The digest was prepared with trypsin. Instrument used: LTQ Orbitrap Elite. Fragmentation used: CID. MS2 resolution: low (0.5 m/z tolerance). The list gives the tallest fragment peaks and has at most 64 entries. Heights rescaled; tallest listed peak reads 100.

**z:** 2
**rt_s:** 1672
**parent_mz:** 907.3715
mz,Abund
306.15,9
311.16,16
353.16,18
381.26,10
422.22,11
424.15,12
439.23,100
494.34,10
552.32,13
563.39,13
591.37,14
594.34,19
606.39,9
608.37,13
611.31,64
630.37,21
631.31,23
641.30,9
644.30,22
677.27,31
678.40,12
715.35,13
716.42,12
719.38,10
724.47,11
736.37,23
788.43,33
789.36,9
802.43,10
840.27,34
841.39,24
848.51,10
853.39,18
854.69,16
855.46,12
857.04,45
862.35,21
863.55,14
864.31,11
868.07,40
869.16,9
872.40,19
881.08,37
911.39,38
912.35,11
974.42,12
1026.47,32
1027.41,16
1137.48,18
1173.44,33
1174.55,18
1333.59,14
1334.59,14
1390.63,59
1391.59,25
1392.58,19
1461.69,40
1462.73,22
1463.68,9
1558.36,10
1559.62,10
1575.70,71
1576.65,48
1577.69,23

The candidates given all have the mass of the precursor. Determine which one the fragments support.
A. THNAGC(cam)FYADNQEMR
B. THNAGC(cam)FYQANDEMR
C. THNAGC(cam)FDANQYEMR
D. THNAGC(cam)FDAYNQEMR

It is D, THNAGC(cam)FDAYNQEMR. Matched b and y ion counts: 16 for A, 13 for B, 16 for C and 18 for D.

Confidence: 99%
Annotated peaks:
306.15 y2
353.16 b3
424.15 b4
563.39 y4
641.30 b6
677.27 y5
678.40 y5 M+1
788.43 b7 or y13^2
840.27 y6
841.39 y6 M+1
857.04 y14^2
911.39 y7
912.35 y7 M+1
974.42 b9
1026.47 y8
1027.41 y8 M+1
1137.48 b10
1173.44 y9
1174.55 y9 M+1
1333.59 y10
1334.59 y10 M+1
1390.63 y11
1391.59 y11 M+1
1461.69 y12
1462.73 y12 M+1
1575.70 y13
1576.65 y13 M+1